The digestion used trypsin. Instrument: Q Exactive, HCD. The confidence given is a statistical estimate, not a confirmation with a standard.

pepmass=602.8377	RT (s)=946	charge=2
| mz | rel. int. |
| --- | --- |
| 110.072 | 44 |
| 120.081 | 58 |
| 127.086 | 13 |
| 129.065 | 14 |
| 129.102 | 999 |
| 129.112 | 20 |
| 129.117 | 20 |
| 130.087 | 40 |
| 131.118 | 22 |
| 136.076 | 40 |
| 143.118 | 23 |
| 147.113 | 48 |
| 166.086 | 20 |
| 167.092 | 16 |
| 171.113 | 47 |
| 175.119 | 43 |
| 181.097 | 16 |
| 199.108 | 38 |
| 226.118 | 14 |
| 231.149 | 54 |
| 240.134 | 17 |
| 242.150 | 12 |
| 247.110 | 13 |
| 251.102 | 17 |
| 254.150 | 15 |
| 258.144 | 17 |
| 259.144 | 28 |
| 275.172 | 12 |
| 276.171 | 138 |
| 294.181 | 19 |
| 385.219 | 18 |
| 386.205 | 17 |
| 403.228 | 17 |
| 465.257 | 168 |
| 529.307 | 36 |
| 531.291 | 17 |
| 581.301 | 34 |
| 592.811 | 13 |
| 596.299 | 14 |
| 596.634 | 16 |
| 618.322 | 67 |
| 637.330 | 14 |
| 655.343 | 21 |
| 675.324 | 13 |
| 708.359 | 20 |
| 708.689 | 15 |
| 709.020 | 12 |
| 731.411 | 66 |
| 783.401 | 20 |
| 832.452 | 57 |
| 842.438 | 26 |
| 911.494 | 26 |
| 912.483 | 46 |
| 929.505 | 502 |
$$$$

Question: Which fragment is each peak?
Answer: 147.113 y1; 275.172 y2; 403.228 y3; 531.291 y4; 618.322 y5; 731.411 y6; 832.452 y7; 929.505 y8; 465.257 y8²⁺; 529.307 y9²⁺; 276.171 b2; 294.181 b5²⁺; 129.102 y1-H2O; 130.087 y1-NH3; 258.144 y2-NH3; 385.219 y3-H2O; 386.205 y3-NH3; 911.494 y8-H2O; 259.144 b2-NH3; 171.113 internal PT-CO; 181.097 internal PT-H2O; 199.108 internal PT; 655.343 internal PTLSQQ; 120.081 imm. F

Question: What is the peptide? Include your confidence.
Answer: FKPTLSQQQK (firm)